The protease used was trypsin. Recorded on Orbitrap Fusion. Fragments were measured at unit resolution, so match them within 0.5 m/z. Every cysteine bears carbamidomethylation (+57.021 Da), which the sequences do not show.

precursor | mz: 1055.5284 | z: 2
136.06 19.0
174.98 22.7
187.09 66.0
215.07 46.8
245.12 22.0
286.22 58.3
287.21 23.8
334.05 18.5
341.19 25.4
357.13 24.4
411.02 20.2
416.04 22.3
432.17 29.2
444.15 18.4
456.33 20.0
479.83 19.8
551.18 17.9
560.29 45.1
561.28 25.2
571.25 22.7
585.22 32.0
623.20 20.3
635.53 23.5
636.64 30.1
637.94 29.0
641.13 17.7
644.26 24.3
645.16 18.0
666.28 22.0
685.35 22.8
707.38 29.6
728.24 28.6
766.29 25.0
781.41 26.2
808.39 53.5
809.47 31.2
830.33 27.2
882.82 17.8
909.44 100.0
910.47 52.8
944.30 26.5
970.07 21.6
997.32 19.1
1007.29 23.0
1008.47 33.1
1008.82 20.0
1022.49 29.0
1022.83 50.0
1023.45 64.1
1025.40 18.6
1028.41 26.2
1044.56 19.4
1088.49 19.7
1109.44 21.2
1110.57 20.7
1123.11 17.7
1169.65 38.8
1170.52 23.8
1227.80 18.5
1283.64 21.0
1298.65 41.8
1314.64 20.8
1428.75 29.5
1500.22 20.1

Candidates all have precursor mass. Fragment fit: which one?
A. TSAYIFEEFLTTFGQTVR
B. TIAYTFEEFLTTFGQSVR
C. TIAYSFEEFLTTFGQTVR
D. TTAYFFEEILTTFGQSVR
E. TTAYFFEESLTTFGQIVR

Select C (TIAYSFEEFLTTFGQTVR). b and y ions that find a matching peak: 10 for A, 5 for B, 12 for C, 3 for D and 2 for E.

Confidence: 0.99
Interpreted peaks: 909.44 -> y8 | 187.09 -> a2 | 286.22 -> b3 | 808.39 -> y7 | 910.47 -> y8+i | 215.07 -> b2 | 560.29 -> y5 | 1298.65 -> y11 | 1169.65 -> y10 | 585.22 -> y10(2+) | 809.47 -> y7+i | 707.38 -> y6 | 1022.49 -> y9 | 357.13 -> y3-18 | 1170.52 -> y10+i | 174.98 -> y1 | 1088.49 -> b9 | 136.06 -> immonium Y